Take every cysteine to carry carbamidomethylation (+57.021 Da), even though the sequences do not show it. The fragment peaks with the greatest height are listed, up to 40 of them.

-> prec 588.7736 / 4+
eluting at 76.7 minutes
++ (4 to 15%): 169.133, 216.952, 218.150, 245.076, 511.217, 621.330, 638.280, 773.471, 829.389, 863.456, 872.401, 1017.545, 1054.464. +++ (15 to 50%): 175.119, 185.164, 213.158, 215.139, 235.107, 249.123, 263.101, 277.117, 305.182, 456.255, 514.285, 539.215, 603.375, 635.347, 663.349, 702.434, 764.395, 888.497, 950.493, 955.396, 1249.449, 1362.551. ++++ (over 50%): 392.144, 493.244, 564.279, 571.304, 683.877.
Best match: FEDFVFNDNHGVNGPVAGMSAK - probable
Modified residues: none | Cleavages seen: 9 of 21 | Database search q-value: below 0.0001 | Species: Streptococcus mutans | Observed mass: 2351.065 Da
Peak identities: y2 (218.150) | a2 (249.123) | b2 (277.117) | y3 (305.182) | b3 (392.144) | y5 (493.244) | a4 (511.217) | b4 (539.215) | y6 (564.279) | b5 (638.280) | y7 (663.349)

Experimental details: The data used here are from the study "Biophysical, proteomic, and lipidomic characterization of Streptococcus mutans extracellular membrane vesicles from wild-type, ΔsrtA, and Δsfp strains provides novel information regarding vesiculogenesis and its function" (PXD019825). The sample analysed here came from Streptococcus mutans serotype C. Sample conditions: material: cytoplasmic membrane; medium: Terleckyj defined medium; genotype: srtA deletion. The digesting enzyme was trypsin. Tandem mass spectra were obtained on Q Exactive HF.